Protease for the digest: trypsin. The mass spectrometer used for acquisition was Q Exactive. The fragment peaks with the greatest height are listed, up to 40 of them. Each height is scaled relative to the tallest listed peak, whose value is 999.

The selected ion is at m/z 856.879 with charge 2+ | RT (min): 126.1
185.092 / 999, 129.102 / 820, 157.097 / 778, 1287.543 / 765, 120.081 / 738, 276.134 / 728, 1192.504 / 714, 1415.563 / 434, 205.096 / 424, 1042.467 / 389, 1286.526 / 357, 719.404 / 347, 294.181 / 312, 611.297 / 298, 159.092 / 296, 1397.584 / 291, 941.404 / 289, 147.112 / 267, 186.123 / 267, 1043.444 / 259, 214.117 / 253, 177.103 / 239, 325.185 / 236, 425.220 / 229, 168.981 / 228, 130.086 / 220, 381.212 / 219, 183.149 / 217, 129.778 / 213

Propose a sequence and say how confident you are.
SPLEDETDNTWMFK, 99%

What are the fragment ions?
185.092 b2
129.102 y1-H2O
157.097 a2
120.081 Imm-F
1415.563 y11
1042.467 y8
1286.526 y10
294.181 y2
611.297 y4
159.092 Imm-W
1397.584 y11-H2O
941.404 y7
147.112 y1
425.220 y3
130.086 y1-NH3

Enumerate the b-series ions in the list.
b2.

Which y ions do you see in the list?
y1, y2, y3, y4, y7, y8, y10 and y11.

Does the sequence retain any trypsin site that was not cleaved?
None present.